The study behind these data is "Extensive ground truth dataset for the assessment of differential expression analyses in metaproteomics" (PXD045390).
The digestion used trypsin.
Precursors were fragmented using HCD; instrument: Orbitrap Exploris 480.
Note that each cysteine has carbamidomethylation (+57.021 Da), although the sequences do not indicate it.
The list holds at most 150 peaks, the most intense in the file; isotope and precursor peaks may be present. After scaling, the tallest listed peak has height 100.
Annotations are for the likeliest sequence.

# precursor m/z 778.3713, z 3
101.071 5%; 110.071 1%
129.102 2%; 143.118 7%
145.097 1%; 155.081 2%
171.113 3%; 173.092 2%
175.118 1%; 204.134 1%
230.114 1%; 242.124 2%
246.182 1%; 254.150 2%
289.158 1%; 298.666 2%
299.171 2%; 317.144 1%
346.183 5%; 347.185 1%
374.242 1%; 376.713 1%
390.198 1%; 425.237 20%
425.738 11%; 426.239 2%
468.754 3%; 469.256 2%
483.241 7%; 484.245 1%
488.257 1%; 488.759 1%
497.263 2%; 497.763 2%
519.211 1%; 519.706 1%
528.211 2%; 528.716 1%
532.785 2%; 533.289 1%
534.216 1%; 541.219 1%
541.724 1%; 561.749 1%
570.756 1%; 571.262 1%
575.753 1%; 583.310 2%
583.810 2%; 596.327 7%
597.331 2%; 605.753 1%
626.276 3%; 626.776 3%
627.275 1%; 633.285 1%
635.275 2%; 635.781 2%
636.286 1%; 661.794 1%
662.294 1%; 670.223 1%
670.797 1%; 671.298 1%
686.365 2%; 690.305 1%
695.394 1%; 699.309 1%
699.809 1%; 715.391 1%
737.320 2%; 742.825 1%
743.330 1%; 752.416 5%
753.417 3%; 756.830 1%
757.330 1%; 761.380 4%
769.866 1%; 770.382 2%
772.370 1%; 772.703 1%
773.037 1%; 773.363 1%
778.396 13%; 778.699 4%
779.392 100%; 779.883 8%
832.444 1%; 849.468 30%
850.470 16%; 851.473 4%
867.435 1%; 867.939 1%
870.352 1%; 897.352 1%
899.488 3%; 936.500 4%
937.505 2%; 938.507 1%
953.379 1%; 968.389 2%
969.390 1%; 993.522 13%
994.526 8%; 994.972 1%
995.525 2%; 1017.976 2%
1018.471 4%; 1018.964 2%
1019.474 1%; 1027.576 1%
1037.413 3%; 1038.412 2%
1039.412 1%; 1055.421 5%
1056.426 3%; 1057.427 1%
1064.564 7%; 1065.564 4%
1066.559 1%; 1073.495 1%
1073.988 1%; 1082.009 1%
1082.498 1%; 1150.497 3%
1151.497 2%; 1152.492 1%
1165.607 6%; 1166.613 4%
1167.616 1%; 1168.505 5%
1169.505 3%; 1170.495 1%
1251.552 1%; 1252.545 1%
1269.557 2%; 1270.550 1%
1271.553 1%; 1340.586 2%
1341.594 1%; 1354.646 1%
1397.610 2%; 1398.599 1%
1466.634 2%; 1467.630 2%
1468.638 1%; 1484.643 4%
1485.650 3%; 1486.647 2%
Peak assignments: 175.12 y1, 289.16 y2, 346.18 y3, 483.24 y4, 242.12 y4^2+, 596.33 y5, 298.67 y5^2+, 695.39 y6, 752.42 y7, 376.71 y7^2+, 849.47 y8, 425.24 y8^2+, 936.50 y9, 468.75 y9^2+, 993.52 y10, 497.26 y10^2+, 1064.56 y11, 532.79 y11^2+, 1165.61 y12, 583.31 y12^2+, 867.44 y17^2+, 1017.98 y20^2+, 1082.01 y21^2+, 171.11 b2, 299.17 b3, 737.32 b7, 897.35 b8, 968.39 b9, 1055.42 b10, 528.21 b10^2+, 1168.51 b11, 1269.56 b12, 635.28 b12^2+, 1340.59 b13, 670.80 b13^2+, 1397.61 b14, 699.31 b14^2+, 1484.64 b15, 742.83 b15^2+, 832.44 y8-NH3, 488.26 y10-H2O^2+, 1073.50 y21-NH3^2+, 1037.41 b10-H2O, 519.21 b10-H2O^2+, 519.71 b10-NH3^2+, 1150.50 b11-H2O, 575.75 b11-H2O^2+, 1251.55 b12-H2O, 626.28 b12-H2O^2+, 661.79 b13-H2O^2+, 690.31 b14-H2O^2+, 1466.63 b15-H2O, 143.12 a2, 772.37 parent-H2O^3+, 772.70 parent-NH3^3+, 145.10 internal TA-CO, 155.08 internal PG, 173.09 internal TA, 230.11 internal TAG, 254.15 internal PGV, 317.14 internal TAGS, 101.07 immonium Q, 110.07 immonium H, 347.19 y3 M+1, 425.74 y8^2+ M+1, 426.24 y8^2+ M+2, 469.26 y9^2+ M+1, 484.25 y4 M+1, 488.76 y10-H2O^2+ M+1, 497.76 y10^2+ M+1, 528.72 b10^2+ M+1, 533.29 y11^2+ M+1, 583.81 y12^2+ M+1, 597.33 y5 M+1, 626.78 b12-H2O^2+ M+1, 627.28 b12-H2O^2+ M+2, 635.78 b12^2+ M+1, 636.29 b12^2+ M+2, 662.29 b13-H2O^2+ M+1, 671.30 b13^2+ M+1, 699.81 b14^2+ M+1, 743.33 b15^2+ M+1, 753.42 y7 M+1, 773.04 parent-NH3^3+ M+1, 850.47 y8 M+1, 851.47 y8 M+2, 867.94 y17^2+ M+1, 937.51 y9 M+1, 938.51 y9 M+2, 969.39 b9 M+1, 994.53 y10 M+1, 995.53 y10 M+2, 1018.47 y20^2+ M+1, 1018.96 y20^2+ M+2, 1019.47 y20^2+ M+3, 1038.41 b10-H2O M+1, 1039.41 b10-H2O M+2, 1056.43 b10 M+1, 1057.43 b10 M+2, 1065.56 y11 M+1, 1066.56 y11 M+2, 1073.99 y21-NH3^2+ M+1, 1151.50 b11-H2O M+1, 1152.49 b11-H2O M+2, 1166.61 y12 M+1, 1167.62 y12 M+2, 1169.51 b11 M+1, 1252.55 b12-H2O M+1, 1341.59 b13 M+1, 1467.63 b15-H2O M+1, 1468.64 b15-H2O M+2, 1485.65 b15 M+1, 1486.65 b15 M+2
Assignment: GLQGDEHCASITAGSPGVLHGNR, 0.99
Mods: only the fixed ones
Calculated mass: 2332.0978 Da
Backbone bonds with an ion: 19 of 22
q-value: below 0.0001
Observed mass: 2332.092 Da